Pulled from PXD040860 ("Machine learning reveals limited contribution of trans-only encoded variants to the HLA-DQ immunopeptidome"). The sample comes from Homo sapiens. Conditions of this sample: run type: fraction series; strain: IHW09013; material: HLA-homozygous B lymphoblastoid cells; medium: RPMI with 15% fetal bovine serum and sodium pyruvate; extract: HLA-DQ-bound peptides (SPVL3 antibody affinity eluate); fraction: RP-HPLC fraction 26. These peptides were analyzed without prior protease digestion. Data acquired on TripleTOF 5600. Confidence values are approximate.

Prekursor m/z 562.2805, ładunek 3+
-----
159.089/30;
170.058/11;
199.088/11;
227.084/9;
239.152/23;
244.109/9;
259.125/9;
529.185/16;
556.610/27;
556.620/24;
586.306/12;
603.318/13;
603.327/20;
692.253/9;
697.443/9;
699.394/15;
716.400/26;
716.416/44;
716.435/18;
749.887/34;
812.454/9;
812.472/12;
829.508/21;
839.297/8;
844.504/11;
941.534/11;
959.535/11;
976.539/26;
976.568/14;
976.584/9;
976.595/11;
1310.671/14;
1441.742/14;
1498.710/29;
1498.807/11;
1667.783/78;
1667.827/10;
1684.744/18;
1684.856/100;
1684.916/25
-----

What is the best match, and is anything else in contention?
{"WGMNGYFLIERGKN": 0.99}

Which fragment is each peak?
159.089 → W immonium
244.109 → b2
529.185 → b5-NH3
556.610 → precursor-NH3 3+
586.306 → y5-NH3
603.318 → y5
692.253 → b6-NH3
699.394 → y6-NH3
716.400 → y6
749.887 → y13 2+
812.454 → y7-NH3
829.508 → y7
839.297 → b7-NH3
959.535 → y8-NH3
976.568 → y8
1310.671 → y11
1441.742 → y12
1498.710 → y13